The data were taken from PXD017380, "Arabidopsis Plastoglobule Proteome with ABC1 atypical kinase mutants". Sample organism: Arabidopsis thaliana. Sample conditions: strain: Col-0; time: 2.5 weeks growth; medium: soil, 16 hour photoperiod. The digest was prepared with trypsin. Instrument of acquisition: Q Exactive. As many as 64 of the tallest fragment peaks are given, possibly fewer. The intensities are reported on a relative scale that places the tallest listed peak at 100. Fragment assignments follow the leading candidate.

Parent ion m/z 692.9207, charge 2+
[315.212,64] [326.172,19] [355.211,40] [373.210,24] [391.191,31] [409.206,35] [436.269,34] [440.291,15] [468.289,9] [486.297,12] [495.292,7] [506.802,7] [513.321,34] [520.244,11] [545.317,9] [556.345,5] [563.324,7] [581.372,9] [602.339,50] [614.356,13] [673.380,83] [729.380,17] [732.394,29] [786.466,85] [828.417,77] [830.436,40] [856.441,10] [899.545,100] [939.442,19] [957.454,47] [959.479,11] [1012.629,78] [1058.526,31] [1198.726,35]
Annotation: y5 = 545.317 | y6 = 602.339 | y7 = 673.380 | y8 = 786.466 | y9 = 899.545 | y10 = 1012.629 | y11++ = 556.345 | y12 = 1198.726 | b4 = 373.210 | b5 = 486.297 | b5-H2O = 468.289 | b6-H2O = 581.372
Candidate peptides:
* SVSVILLAGGQGKR - 99%
Monoisotopic mass: 1383.8198 Da; Error: +5.1 ppm; Intensity explained: 46%; Bonds covered: 8 of 13; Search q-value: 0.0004; Measured neutral mass: 1383.827 Da